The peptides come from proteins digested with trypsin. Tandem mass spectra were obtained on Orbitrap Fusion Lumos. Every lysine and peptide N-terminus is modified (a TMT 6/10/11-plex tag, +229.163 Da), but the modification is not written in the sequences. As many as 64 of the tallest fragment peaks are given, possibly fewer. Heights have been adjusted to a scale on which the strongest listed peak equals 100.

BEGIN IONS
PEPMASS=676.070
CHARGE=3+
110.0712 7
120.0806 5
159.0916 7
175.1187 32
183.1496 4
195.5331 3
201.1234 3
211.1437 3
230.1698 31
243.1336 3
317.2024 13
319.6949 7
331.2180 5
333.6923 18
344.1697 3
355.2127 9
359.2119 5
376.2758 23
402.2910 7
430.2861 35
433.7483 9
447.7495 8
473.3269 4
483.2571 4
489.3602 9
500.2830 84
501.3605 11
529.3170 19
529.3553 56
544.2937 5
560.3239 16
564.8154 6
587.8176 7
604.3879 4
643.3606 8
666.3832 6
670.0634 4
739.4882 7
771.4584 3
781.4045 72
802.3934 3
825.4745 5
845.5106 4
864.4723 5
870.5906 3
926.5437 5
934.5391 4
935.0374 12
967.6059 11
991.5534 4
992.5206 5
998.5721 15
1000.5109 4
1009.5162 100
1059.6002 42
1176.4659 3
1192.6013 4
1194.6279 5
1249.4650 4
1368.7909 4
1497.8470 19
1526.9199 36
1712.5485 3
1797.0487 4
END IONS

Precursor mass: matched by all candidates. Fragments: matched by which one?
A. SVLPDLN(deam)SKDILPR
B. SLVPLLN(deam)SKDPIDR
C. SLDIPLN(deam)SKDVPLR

B

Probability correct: 99%
Assignments: 175.1187 = y1; 183.1496 = int. PL-CO; 211.1437 = int. PL; 230.1698 = intact tag; 317.2024 = b1; 402.2910 = a2; 430.2861 = b2; 483.2571 = y4-NH3; 500.2830 = y4; 501.3605 = a3; 529.3553 = b3; 560.3239 = int. N(deam)SK; 587.8176 = y8^2; 670.0634 = p-H2O^3; 739.4882 = b5; 926.5437 = b13^2; 967.6059 = b7; 1059.6002 = y7; 1497.8470 = y11; 1526.9199 = b10